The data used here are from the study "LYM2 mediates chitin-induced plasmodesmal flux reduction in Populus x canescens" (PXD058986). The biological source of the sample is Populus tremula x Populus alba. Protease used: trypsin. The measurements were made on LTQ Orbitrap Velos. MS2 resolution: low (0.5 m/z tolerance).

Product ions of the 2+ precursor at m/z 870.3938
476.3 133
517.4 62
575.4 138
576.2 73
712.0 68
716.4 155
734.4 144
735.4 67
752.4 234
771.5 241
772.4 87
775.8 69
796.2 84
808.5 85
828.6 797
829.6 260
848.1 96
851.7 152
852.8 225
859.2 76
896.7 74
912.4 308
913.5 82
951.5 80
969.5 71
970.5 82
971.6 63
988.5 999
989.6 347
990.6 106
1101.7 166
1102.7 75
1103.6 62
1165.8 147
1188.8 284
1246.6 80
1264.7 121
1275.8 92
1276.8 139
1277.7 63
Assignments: y9 at 988.5 | y8 at 828.6 | y9 isotope at 989.6 | b8 at 912.4 | y11 at 1188.8 | y8 isotope at 829.6 | y7 at 771.5 | b7 at 752.4 | y10 at 1101.7 | b11 at 1165.8 | b7-H2O at 734.4 | y5 at 575.4 | y4 at 476.3 | b12 at 1264.7 | y12 at 1275.8 | y7 isotope at 772.4 | b8 isotope at 913.5 | y9-H2O at 970.5 | b12-H2O at 1246.6 | b9-H2O at 951.5 | y10 isotope at 1102.7 | b9 at 969.5 | y13++ at 712.0 | b7-H2O isotope at 735.4
Peptide: SDDFSSLC(cam)GPVVDDVK
Confidence in the match: almost certain
PTMs: carbamidomethylation on C8 | Theoretical neutral mass: 1738.7720 Da | Neutral mass: 1738.773 Da | Residues whose order the peaks leave open: S1-D3, P10-V11, D13-K16